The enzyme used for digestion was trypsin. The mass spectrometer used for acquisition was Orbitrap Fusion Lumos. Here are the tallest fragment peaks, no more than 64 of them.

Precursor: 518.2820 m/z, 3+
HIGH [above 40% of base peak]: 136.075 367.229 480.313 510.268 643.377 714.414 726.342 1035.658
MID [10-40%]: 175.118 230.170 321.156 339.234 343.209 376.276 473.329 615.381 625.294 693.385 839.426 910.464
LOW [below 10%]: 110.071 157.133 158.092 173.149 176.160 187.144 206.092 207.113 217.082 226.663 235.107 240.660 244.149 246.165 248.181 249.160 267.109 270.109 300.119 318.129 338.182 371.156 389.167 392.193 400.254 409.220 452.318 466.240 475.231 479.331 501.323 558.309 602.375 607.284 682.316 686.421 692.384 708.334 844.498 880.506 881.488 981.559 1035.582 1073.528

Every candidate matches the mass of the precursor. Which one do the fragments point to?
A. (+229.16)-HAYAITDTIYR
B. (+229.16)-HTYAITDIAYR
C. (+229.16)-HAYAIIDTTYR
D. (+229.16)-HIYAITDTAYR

(+229.16)-HIYAITDTAYR, labeled D. Matches among the b and y ions: 4 for A, 4 for B, 4 for C and 14 for D.

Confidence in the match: confident
Marked peaks: 367.229 = b1 | 480.313 = b2 | 643.377 = b3 | 136.075 = imm(Y) | 726.342 = y6 | 510.268 = y4 | 714.414 = b4 | 230.170 = intact tag | 175.118 = y1 | 615.381 = a3 | 625.294 = y5 | 910.464 = y8 | 321.156 = y2-NH3 | 839.426 = y7 | 339.234 = a1 | 110.071 = imm(H) | 452.318 = a2 | 409.220 = y3 | 338.182 = y2 | 217.082 = int. TD | 207.113 = int. YA-CO | 686.421 = a4 | 158.092 = y1-NH3 | 300.119 = int. TDT-H2O | 708.334 = y6-H2O | 235.107 = int. YA | 392.193 = y3-NH3 | 318.129 = int. TDT | 240.660 = b2²⁺ | 1073.528 = y9 | 607.284 = y5-H2O | 389.167 = int. TDTA